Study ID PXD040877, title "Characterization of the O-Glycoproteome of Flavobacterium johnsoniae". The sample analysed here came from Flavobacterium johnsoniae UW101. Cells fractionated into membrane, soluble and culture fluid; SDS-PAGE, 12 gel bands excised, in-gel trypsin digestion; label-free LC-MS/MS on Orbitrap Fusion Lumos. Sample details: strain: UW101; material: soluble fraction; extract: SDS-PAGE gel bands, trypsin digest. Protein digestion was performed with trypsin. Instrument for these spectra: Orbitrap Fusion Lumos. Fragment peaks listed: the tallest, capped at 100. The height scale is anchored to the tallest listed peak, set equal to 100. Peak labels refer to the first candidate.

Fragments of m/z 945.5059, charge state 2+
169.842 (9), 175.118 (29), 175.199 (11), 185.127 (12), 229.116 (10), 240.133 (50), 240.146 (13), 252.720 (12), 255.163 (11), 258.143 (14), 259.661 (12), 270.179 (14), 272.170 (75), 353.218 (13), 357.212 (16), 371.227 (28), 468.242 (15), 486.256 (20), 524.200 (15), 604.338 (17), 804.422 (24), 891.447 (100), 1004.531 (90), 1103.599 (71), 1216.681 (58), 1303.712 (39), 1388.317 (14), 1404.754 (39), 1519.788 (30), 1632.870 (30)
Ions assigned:
| m/z | ion |
|---|---|
| 175.118 | y1 |
| 604.338 | y5 |
| 804.422 | y7 |
| 891.447 | y8 |
| 1004.531 | y9 |
| 1103.599 | y10 |
| 1216.681 | y11 |
| 1303.712 | y12 |
| 1404.754 | y13 |
| 1519.788 | y14 |
| 1632.870 | y15 |
| 258.143 | b2 |
| 371.227 | b3 |
| 486.256 | b4 |
| 240.133 | b2-H2O |
| 353.218 | b3-H2O |
| 468.242 | b4-H2O |
| 229.116 | int(LD) |
| 357.212 | int(KLD) |
Matches:
- EKLDTSLVISAEETAKR | firm, 99%
Monoisotopic mass: 1889.0106 Da
Intensity explained: 78%
Backbone bonds with an ion: 11 of 16
Taxon: Flavobacterium johnsoniae
Measured neutral mass: 1888.997 Da
Order not fixed by the main ion series: E1-K2, A11-E12, E13-K16